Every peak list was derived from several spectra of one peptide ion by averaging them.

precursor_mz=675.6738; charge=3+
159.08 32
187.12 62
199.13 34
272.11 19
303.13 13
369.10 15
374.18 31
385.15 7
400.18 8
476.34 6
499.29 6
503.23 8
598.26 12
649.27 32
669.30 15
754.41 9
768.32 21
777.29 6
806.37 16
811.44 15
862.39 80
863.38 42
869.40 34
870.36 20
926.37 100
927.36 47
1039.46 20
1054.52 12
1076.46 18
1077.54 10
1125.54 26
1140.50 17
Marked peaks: a2 (159.08); b2 (187.12); y2 (303.13); y3 (374.18); b5 or y4-H2O (503.23); b6-H2O or b13-H2O++ (598.26); y5 (649.27); b7-H2O (669.30); b8-H2O (768.32); b17++ (862.39); y7 (869.40); y7 13C (870.36); y8 (926.37); y8 13C (927.36); y9 (1039.46); y10 (1140.50)
Proposed peptide: GETQSLAVVTLGGYQM[Oxidation]AQR
Match probability: 99%
Formula: C85H141N25O30S
Monoisotopic mass: 2023.9997 Da
Explained intensity: 69%
Cleavages seen: 8 of 18

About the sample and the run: The material is from Zea mays. Which fragmentation method? HCD. Fragment m/z values are accurate only to about 0.5.